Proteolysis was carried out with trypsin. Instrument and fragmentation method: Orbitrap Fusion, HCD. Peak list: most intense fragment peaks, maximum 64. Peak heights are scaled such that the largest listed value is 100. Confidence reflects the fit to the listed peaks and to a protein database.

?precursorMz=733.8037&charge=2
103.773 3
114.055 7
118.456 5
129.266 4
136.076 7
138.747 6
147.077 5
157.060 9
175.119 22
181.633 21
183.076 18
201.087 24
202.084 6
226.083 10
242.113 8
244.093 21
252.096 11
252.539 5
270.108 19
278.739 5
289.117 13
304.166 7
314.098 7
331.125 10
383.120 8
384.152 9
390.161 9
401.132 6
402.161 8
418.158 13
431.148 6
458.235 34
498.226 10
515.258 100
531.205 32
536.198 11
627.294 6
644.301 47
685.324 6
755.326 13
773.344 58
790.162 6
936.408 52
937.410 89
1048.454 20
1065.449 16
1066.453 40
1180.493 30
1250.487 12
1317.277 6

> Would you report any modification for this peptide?
Yes, the peptide has acetylation on the N-terminus.

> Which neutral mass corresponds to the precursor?
1465.593 Da, obtained as 2 × (m/z − 1.00728).

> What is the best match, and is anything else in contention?
1. (ac)-ASSNEYEEGPGER (prob. 99%)

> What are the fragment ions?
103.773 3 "unassigned"
114.055 7 "b1"
118.456 5 "unassigned"
129.266 4 "unassigned"
136.076 7 "imm. Y"
138.747 6 "unassigned"
147.077 5 "unassigned"
157.060 9 "unassigned"
175.119 22 "y1"
181.633 21 "unassigned"
183.076 18 "b2-H2O"
201.087 24 "b2"
202.084 6 "SN internal"
226.083 10 "NE-H2O internal"
242.113 8 "unassigned"
244.093 21 "NE internal"
252.096 11 "unassigned"
252.539 5 "unassigned"
270.108 19 "b3-H2O"
278.739 5 "unassigned"
289.117 13 "SSN internal"
304.166 7 "unassigned"
314.098 7 "unassigned"
331.125 10 "SNE internal"
383.120 8 "unassigned"
384.152 9 "b4-H2O"
390.161 9 "unassigned"
401.132 6 "unassigned"
402.161 8 "b4"
418.158 13 "SSNE internal"
431.148 6 "unassigned"
458.235 34 "y4"
498.226 10 "y5-NH3"
515.258 100 "y5"
531.205 32 "b5"
536.198 11 "NEYE internal"
627.294 6 "unassigned"
644.301 47 "y6"
685.324 6 "unassigned"
755.326 13 "y7-H2O"
773.344 58 "y7"
790.162 6 "unassigned"
936.408 52 "y8"
937.410 89 "unassigned"
1048.454 20 "unassigned"
1065.449 16 "y9"
1066.453 40 "unassigned"
1180.493 30 "unassigned"
1250.487 12 "unassigned"
1317.277 6 "unassigned"

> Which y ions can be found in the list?
y1, y4, y5, y6, y7, y8 and y9.